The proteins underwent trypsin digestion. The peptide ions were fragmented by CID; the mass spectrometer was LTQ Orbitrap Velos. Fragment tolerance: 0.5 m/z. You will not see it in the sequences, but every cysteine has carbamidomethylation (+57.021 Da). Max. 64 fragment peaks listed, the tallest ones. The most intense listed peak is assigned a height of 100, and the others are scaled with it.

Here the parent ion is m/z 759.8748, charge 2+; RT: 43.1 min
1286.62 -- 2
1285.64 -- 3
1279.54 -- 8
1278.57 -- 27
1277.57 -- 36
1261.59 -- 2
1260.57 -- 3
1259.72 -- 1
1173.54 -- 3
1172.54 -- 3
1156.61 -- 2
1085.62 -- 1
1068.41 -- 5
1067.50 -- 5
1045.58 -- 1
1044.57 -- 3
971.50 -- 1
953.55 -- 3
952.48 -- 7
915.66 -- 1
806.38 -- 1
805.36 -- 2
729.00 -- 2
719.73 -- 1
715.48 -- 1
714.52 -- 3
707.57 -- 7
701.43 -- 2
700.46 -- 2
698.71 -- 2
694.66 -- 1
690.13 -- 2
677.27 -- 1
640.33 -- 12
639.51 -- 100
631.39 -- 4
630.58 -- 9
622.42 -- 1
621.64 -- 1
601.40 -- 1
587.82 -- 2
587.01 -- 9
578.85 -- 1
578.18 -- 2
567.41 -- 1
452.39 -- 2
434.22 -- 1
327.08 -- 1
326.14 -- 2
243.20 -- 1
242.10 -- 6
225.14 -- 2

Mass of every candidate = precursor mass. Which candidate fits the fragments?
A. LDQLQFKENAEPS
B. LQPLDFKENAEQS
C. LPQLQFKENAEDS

LQPLDFKENAEQS, candidate B.

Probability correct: 0.99
Peaks accounted for:
- 242.10: b2
- 630.58: y11-H2O^2
- 639.51: y11^2
- 707.57: b12^2
- 714.52: b6
- 715.48: b6 isotope
- 805.36: y7
- 806.38: y7 isotope
- 952.48: y8
- 971.50: b8
- 1156.61: b10
- 1260.57: y11-NH3
- 1261.59: y11-NH3 isotope
- 1277.57: y11
- 1278.57: y11 isotope
- 1285.64: b11
- 1286.62: b11 isotope